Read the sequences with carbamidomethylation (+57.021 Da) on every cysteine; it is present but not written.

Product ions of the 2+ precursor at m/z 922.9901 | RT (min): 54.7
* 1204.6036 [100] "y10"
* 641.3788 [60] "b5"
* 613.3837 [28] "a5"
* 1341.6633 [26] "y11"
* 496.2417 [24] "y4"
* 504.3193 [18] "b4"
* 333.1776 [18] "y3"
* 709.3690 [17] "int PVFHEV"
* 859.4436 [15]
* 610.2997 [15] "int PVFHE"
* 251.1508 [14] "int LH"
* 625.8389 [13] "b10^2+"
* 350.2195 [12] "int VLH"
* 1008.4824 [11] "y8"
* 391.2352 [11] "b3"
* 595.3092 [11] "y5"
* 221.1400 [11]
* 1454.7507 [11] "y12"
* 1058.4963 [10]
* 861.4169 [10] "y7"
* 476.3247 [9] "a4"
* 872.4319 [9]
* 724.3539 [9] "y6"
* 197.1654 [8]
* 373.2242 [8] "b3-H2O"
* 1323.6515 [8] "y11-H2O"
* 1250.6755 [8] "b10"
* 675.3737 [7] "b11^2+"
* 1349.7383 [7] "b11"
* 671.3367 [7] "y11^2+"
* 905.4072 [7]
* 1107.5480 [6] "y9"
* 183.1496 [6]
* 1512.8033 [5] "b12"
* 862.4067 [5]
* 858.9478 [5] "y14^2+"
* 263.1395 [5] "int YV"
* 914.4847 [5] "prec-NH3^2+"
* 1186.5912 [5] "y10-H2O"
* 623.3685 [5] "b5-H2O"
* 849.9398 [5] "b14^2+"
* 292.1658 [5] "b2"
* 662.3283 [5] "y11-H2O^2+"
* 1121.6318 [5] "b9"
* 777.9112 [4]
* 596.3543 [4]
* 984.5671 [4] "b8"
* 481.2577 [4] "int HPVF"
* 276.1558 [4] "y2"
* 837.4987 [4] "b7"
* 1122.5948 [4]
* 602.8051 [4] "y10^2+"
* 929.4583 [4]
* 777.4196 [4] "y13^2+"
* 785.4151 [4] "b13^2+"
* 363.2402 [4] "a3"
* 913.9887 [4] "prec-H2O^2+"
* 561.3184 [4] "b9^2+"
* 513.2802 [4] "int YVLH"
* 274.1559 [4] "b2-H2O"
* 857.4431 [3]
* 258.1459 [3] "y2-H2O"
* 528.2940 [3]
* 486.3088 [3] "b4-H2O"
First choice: KYVLHPVFHEVYGEK 0.99
Calculated monoisotopic mass: 1843.9621 Da; Cleavages seen: 14 of 14; Observed mass: 1843.966 Da; Residues the ladder does not order: none

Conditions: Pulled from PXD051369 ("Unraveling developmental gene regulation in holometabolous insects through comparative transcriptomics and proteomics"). The sample was prepared from Bombyx mori. Conditions of this sample: material: whole animal; time: pupa, day 3 post-pupation; stage: pupa. The sample was digested using trypsin. Instrument = Orbitrap Exploris 480; fragmentation = HCD.